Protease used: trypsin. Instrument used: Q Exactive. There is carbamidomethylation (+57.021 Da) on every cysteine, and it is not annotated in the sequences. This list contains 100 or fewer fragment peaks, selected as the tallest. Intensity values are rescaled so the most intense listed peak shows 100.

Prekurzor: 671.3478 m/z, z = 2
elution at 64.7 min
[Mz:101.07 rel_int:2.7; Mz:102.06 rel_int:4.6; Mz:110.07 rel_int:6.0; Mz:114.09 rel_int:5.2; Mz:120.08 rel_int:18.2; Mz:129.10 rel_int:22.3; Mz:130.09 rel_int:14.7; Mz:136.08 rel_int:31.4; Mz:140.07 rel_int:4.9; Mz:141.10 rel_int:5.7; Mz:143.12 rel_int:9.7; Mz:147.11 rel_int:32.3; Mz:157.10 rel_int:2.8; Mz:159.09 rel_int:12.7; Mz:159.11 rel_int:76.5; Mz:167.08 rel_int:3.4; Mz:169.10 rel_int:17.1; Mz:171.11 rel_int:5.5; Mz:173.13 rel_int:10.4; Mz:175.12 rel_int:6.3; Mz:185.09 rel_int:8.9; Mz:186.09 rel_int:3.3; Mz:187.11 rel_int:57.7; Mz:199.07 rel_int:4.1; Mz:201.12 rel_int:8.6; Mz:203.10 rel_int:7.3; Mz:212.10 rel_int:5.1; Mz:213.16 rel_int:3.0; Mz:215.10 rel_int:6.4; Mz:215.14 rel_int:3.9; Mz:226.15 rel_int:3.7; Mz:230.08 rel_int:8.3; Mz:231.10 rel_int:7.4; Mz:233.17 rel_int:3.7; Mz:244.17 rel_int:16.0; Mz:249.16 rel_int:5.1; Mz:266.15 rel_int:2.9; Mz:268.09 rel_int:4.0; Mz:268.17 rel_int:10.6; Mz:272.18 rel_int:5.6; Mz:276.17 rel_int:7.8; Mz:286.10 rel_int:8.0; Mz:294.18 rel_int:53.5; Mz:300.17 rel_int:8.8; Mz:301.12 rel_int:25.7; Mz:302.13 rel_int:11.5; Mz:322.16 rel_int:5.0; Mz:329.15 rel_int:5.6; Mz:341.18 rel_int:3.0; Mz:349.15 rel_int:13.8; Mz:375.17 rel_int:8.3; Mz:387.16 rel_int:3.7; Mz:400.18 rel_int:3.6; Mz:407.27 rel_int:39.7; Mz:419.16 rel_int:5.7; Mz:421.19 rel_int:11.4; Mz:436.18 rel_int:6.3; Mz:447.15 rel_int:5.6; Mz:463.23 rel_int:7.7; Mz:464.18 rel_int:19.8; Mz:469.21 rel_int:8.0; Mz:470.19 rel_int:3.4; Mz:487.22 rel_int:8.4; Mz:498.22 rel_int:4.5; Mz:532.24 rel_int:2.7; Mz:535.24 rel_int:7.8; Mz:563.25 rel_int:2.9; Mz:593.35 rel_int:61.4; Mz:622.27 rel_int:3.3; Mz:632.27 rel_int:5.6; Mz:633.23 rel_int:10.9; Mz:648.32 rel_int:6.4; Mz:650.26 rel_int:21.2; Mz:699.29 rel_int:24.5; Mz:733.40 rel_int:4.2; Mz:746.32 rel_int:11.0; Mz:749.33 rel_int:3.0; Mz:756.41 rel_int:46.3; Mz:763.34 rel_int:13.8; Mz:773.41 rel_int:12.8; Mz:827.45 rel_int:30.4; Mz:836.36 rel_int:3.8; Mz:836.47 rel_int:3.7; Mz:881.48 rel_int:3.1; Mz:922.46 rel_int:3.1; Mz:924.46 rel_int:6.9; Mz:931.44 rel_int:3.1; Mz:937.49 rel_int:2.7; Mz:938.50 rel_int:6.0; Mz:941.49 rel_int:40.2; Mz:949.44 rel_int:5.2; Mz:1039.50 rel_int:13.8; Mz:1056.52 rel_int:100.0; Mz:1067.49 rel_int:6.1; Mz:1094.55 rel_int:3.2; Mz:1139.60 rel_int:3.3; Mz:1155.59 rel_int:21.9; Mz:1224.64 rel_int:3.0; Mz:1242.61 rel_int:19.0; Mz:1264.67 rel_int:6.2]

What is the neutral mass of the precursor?
1340.681 Da, obtained as 2 × (m/z − 1.00728).

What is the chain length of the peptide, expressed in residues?
Residue count: 11.

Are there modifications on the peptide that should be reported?
No reportable modification.

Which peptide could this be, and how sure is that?
VSVDNAYWLFK (confidence 0.99)

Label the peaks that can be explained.
immonium F 120.08; y1-18 129.10; y1-17 130.09; immonium Y 136.08; y1 147.11; immonium W 159.09; a2 159.11; b2-18 169.10; int NA 186.09; b2 187.11; int VD 215.10; int DN 230.08; b3-18 268.17; int WL-28 272.18; y2-18 276.17; y2 294.18; int WL 300.17; int DNA 301.12; int SVD 302.13; int VDN 329.15; int NAY 349.15; int VDNA 400.18; y3 407.27; int AYW 421.19; int YWL 463.23; int DNAY 464.18; b5-17 498.22; y4 593.35; y5 756.41; y6 827.45; y7-17 924.46; y7 941.49; y8-17 1039.50; y8 1056.52; y9 1155.59; y10 1242.61